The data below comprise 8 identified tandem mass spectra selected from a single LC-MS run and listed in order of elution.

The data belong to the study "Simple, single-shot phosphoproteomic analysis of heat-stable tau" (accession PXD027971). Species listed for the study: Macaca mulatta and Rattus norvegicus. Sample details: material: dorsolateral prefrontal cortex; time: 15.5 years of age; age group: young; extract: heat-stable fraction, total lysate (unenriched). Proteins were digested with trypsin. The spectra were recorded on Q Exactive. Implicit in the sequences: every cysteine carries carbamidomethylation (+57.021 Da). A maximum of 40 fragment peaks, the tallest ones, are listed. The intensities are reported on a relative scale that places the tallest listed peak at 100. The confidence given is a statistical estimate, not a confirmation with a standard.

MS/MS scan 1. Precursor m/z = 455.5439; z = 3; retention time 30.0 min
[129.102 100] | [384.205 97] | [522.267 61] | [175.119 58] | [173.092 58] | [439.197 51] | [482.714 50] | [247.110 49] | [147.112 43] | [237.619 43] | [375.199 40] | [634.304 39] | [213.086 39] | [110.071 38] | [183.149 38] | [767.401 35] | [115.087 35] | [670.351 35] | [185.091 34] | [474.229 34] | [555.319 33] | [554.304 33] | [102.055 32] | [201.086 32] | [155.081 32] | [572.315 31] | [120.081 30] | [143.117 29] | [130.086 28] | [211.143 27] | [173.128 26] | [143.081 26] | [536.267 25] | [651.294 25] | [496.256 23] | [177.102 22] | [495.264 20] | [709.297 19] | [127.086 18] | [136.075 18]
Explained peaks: 175.119 -> y1, 536.267 -> y4, 651.294 -> y5, 439.197 -> y7²⁺, 482.714 -> y8²⁺, 213.086 -> b2-H2O, 102.055 -> a1, 110.071 -> immonium H
Top candidate: ETAVSPEDHSHR
Probability: 90%

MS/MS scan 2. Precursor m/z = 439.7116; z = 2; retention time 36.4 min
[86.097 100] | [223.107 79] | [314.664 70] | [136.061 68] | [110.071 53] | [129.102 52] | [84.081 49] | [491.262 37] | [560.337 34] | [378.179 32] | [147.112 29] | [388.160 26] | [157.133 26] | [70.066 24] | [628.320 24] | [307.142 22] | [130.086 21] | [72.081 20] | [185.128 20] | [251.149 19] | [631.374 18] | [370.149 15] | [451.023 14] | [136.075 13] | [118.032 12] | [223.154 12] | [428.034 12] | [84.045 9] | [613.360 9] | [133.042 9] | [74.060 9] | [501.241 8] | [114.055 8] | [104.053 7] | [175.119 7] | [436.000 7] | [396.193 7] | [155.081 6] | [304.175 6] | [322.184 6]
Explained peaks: 147.112 -> y1, 307.142 -> y2, 378.179 -> y3, 491.262 -> y4, 628.320 -> y5, 314.664 -> y5²⁺, 396.193 -> y6²⁺, 388.160 -> b3, 501.241 -> b4, 129.102 -> y1-H2O, 130.086 -> y1-NH3, 370.149 -> b3-H2O, 223.107 -> a2, 157.133 -> LA-CO internal, 185.128 -> LA internal, 223.154 -> HL-CO internal, 251.149 -> HL internal, 322.184 -> HLA internal, 84.081 -> immonium K-NH3, 86.097 -> immonium L/I, 110.071 -> immonium H, 133.042 -> immonium C(cam), 136.075 -> immonium Y
Top candidate: SYHLACK
Probability: 99%
Protein's organism: Macaca mulatta

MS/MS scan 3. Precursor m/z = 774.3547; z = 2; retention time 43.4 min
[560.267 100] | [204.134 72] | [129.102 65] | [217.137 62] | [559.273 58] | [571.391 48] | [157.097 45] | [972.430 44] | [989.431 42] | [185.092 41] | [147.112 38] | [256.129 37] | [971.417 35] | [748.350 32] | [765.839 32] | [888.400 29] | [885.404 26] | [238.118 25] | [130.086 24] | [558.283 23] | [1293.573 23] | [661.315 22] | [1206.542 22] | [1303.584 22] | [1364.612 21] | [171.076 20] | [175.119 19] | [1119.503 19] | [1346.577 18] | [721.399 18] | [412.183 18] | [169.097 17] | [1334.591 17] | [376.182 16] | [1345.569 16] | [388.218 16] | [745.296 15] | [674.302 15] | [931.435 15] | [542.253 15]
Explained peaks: 147.112 -> y1, 204.134 -> y2, 185.092 -> b2, 256.129 -> b3, 989.431 -> b10, 129.102 -> y1-H2O, 130.086 -> y1-NH3, 542.253 -> y6-NH3, 238.118 -> b3-H2O, 412.183 -> b5-H2O, 971.417 -> b10-H2O, 157.097 -> a2, 765.839 -> p-NH3²⁺, 169.097 -> PA internal
Top candidate: SPASSFSHSTPSGNGK
Probability: 90%

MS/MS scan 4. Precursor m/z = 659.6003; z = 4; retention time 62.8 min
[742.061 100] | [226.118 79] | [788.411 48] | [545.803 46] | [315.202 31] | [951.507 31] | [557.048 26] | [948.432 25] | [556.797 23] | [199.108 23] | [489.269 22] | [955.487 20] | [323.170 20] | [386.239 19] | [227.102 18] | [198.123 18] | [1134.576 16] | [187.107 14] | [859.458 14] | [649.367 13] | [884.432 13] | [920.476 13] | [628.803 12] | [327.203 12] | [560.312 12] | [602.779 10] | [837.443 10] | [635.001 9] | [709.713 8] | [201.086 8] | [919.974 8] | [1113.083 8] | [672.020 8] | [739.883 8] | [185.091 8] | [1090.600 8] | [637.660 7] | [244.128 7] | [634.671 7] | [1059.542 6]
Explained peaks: 315.202 -> y3, 386.239 -> y4, 837.443 -> y9, 1090.600 -> y11, 545.803 -> y11²⁺, 739.883 -> y15²⁺, 788.411 -> y16²⁺, 951.507 -> y19²⁺, 634.671 -> y19³⁺, 709.713 -> y21³⁺, 742.061 -> y22³⁺, 187.107 -> b2, 185.091 -> SP internal, 198.123 -> PQ-CO internal, 199.108 -> PT internal, 201.086 -> AE internal, 226.118 -> PQ internal, 227.102 -> EP internal, 323.170 -> PQP internal, 327.203 -> PTK internal, 649.367 -> PPQPTK internal, 635.001 -> y19³⁺+i
Top candidate: VSPQPPQPTKPSTAEPRPPAGEAPAK
Probability: 90%

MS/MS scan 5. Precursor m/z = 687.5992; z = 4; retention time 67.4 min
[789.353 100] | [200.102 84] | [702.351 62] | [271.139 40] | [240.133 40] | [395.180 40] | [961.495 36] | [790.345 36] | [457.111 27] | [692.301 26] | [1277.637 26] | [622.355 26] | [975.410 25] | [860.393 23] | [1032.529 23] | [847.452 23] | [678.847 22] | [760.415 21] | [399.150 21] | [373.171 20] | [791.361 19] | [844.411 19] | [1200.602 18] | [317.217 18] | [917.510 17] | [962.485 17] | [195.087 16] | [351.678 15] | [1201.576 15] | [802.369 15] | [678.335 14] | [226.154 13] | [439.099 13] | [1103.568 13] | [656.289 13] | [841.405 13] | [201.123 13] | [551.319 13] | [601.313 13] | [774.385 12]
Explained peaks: 317.217 -> y3, 760.415 -> y7, 847.452 -> y8, 961.495 -> y9, 1032.529 -> y10, 1103.568 -> y11, 200.102 -> b2, 271.139 -> b3, 774.385 -> b16²⁺, 240.133 -> APA internal, 551.319 -> PKPVE internal, 622.355 -> PKPVEA internal
Top candidate: AQAPAASAEEPKPVEAPAANSDQTVAVK
Probability: 90%

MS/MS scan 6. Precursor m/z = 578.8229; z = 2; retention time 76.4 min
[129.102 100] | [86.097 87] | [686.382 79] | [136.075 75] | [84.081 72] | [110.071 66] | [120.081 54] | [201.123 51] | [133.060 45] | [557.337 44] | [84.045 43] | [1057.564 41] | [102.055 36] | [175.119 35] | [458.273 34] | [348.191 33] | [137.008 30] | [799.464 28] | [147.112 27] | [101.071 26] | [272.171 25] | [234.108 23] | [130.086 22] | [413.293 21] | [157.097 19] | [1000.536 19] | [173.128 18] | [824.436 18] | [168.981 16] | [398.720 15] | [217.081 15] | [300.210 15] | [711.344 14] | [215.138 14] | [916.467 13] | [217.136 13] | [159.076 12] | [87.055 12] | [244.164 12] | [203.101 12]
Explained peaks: 175.119 -> y1, 272.171 -> y2, 458.273 -> y4, 557.337 -> y5, 686.382 -> y6, 799.464 -> y7, 1000.536 -> y10, 1057.564 -> y11, 157.097 -> b2, 129.102 -> a2, 84.045 -> immonium E-H2O, 86.097 -> immonium L/I, 102.055 -> immonium E
Top candidate: VGGGSIEVSVPR
Probability: 90%

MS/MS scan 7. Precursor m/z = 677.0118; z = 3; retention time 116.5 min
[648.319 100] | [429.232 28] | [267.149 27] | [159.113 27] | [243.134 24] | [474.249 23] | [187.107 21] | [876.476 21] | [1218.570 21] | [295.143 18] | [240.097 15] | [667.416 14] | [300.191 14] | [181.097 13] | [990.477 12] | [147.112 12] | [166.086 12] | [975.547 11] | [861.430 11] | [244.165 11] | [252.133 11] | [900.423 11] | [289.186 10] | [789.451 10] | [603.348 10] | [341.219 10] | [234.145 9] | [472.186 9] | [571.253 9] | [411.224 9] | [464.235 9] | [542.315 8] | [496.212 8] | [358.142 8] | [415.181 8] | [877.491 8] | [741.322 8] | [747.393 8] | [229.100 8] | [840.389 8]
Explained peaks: 147.112 -> y1, 234.145 -> y2, 464.235 -> y4, 648.319 -> y6, 747.393 -> y7, 861.430 -> y8, 990.477 -> y9, 1218.570 -> y11, 187.107 -> b2, 300.191 -> b3, 429.232 -> b4, 542.315 -> b5, 411.224 -> b4-H2O, 159.113 -> a2, 229.100 -> PM internal, 243.134 -> IE internal, 358.142 -> PME internal, 415.181 -> PSTE internal, 472.186 -> PMEN internal, 571.253 -> PMENV internal
Top candidate: SVIEIPTAPMENVPSTESK
Probability: 99%

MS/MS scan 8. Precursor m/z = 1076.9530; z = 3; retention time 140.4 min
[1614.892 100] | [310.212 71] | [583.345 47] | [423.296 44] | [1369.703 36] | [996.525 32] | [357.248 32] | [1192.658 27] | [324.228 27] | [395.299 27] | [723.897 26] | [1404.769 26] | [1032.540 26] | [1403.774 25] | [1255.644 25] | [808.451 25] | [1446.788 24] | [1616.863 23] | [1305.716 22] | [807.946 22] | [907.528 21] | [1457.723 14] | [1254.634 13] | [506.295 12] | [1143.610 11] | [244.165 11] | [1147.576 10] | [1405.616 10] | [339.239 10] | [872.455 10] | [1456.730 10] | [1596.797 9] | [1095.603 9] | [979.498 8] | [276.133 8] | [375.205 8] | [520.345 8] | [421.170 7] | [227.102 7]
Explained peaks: 357.248 -> y3, 583.345 -> y5, 907.528 -> y9, 1446.788 -> y14, 723.897 -> y14²⁺, 1614.892 -> y16, 807.946 -> y16²⁺, 1305.716 -> y25²⁺, 1403.774 -> y27²⁺, 310.212 -> b3, 423.296 -> b4, 520.345 -> b5, 339.239 -> y3-H2O, 395.299 -> a4, 227.102 -> PE internal, 324.228 -> PII internal, 808.451 -> y16²⁺+i
Top candidate: VPIIPVPLKDQDSLVPAPAKDQGPAVPEPLK
Probability: 90%